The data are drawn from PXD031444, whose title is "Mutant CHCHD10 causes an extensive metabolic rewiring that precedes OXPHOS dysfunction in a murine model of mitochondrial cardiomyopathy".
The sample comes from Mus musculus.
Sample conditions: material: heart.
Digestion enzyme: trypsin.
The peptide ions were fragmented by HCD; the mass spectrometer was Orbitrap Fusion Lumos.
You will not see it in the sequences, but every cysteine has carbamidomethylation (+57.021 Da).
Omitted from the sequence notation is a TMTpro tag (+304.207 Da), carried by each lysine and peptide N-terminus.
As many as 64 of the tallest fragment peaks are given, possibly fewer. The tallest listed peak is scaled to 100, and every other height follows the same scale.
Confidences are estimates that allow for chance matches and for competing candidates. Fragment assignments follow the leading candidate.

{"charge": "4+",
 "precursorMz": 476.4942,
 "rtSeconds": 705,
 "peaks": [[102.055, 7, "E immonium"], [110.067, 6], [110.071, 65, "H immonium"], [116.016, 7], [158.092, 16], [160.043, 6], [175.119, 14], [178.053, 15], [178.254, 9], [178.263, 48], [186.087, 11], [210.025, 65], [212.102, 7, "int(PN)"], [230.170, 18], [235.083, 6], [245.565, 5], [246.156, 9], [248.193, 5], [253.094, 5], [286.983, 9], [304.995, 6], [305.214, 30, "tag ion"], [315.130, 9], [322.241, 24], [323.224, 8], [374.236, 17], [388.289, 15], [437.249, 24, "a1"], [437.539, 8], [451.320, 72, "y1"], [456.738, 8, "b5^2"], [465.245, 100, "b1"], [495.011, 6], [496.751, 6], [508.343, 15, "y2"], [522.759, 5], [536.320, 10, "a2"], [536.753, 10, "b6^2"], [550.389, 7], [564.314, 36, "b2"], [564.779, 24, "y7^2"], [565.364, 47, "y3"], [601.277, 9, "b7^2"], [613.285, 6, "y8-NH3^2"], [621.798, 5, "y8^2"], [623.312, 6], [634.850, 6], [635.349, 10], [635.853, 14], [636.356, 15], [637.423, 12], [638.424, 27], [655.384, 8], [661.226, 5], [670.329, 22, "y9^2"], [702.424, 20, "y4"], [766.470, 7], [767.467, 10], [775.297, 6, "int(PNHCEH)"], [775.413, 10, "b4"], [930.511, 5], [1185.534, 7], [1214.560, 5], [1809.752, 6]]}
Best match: CVPNHCEHGGK (prob. 99%)
Modifications: only the fixed ones
Bond coverage: 10 of 10
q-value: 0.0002
Source protein: Contactin-associated protein-like 2 (Cntnap2, Q9CPW0)
Residues: 558-568
Neutral mass: 1901.948 Da